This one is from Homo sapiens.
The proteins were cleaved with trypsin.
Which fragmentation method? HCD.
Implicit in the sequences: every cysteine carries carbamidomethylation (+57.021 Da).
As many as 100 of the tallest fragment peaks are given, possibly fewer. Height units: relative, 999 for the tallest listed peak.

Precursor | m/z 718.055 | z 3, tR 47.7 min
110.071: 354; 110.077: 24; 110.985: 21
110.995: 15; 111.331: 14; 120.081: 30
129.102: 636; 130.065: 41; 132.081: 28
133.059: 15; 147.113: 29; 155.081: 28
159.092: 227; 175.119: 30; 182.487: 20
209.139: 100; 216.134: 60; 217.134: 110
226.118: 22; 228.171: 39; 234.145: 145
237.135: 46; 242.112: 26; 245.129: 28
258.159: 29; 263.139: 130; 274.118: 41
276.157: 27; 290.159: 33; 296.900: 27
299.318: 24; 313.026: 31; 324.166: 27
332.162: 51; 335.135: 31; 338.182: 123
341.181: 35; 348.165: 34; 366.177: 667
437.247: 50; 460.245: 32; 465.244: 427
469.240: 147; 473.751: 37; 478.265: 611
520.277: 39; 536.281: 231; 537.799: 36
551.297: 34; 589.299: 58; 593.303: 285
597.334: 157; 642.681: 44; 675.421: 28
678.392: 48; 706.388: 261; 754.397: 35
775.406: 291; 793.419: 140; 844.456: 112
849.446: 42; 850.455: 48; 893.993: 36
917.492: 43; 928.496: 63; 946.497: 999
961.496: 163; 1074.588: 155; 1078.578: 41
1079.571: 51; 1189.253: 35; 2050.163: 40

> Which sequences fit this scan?
(+42.01)-SVHVAGLSWVKPGSVQPFSK, probability 0.99

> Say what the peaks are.
y9 946.497, b3 366.177, y1-H2O 129.102, y4 478.265, b4 465.244, H immonium 110.071, b8-H2O 775.406, b6 593.303, b7 706.388, b5 536.281, W immonium 159.092, b9-H2O 961.496, y10 1074.588, internal-PGSVQ 469.240, y2 234.145, b8 793.419, a3 338.182, y16^2 844.456, internal-PF-CO 217.134, internal-VH-CO 209.139, y9-H2O 928.496, y2-H2O 216.134, y5-NH3 589.299, internal-PFS 332.162, a4 437.247, a7 678.392, internal-VH 237.135, y8 849.446, internal-SW 274.118, internal-VK 228.171, y9^2 473.751, y17^2 893.993, y10^2 537.799, internal-PGSV 341.181, b3-H2O 348.165, F immonium 120.081, y1 147.113, internal-PF 245.129, internal-PG 155.081, internal-PGS 242.112, internal-QP 226.118

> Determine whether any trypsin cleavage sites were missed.
None present.